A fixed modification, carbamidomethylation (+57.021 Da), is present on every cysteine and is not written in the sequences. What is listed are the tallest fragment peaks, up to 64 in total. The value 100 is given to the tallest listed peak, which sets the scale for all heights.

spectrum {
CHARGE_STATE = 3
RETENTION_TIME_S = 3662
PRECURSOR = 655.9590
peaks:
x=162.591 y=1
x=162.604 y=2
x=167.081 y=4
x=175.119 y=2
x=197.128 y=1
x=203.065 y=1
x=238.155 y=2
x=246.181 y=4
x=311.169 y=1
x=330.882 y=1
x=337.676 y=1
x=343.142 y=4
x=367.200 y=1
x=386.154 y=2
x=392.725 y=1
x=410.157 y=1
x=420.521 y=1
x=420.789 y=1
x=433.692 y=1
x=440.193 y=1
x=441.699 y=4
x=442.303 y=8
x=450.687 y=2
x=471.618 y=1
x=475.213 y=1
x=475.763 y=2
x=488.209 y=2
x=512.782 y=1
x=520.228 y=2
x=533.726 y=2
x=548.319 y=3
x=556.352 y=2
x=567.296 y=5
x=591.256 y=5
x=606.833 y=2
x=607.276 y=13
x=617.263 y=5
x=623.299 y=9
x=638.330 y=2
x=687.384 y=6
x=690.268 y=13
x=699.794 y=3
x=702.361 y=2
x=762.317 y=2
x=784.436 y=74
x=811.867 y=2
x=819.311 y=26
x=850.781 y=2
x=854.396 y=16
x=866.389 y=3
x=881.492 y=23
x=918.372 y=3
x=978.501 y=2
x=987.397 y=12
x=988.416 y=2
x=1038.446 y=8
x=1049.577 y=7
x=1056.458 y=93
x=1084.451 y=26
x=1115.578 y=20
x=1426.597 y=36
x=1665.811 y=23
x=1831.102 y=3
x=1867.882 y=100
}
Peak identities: 784.436 -> y7; 1426.597 -> b13-H3PO4; 819.311 -> b7; 1084.451 -> b10-H3PO4; 1665.811 -> y15-H3PO4; 881.492 -> y8; 690.268 -> b6; 987.397 -> b9-H3PO4; 623.299 -> precursor-H3PO4+++; 442.303 -> y4; 1049.577 -> y10-H3PO4; 687.384 -> y6; 591.256 -> b11-H3PO4++; 343.142 -> PMN internal; 246.181 -> y2; 918.372 -> b8; 475.763 -> y9-H3PO4++; 762.317 -> b14-H3PO4++; 488.209 -> DSRE internal; 556.352 -> y5; 811.867 -> b15-H3PO4++; 450.687 -> b8-H2O++; 638.330 -> PMNPVV internal; 440.193 -> PPMN internal; 203.065 -> b2; 311.169 -> NPV internal; 392.725 -> y7++; 197.128 -> PV internal; 410.157 -> b7++
Top hit: SDSREDEVS(ph)PPMNPVVK - 0.99
Calculated mass: 1964.8551 Da; Cleavages seen: 10 of 16; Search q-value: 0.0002; Neutral mass: 1964.855 Da

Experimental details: The biological material was derived from Carassius carassius. Sample details: material: brain; extract: phosphopeptides (TiO2 enrichment). Digested with trypsin. For these measurements the instrument was Q Exactive.